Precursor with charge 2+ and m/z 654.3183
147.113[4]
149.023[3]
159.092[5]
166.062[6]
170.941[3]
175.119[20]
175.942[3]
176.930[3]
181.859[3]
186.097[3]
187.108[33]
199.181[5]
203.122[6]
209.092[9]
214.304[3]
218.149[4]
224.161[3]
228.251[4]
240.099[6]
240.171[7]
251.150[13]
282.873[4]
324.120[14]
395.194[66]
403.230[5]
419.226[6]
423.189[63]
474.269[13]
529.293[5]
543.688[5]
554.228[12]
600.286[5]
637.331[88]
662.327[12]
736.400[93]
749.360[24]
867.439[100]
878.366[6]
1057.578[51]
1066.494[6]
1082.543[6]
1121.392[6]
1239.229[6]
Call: EPDVMVYALDR, near certain
Molecular formula: C57H90N14O19S
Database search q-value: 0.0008
Protein match: 12S rRNA N(4)-cytidine methyltransferase METTL15 (Mettl15, Q9DCL4)
Species: Mus musculus
Measured neutral mass: 1306.622 Da
Order not fixed by the main ion series: E1-V4, L9-D10
Peak labels:
y1	175.119
b2-H2O	209.092
b3-H2O	324.120
y3	403.230
b4-H2O	423.189
y4	474.269
b5-H2O	554.228
y5	637.331
y6	736.400
y7	867.439

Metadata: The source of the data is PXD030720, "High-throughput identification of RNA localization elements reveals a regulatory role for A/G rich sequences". Sample organism: Mus musculus. The sample: material: RNA pull-down eluate from differentiated neuronal cell lysate; extract: desthiobiotinylated RNA affinity purification. enzyme=trypsin. For these measurements the instrument was Q Exactive HF. Peaks come from MaxQuant's processed lists, in which most multiply charged fragments are given as 1+.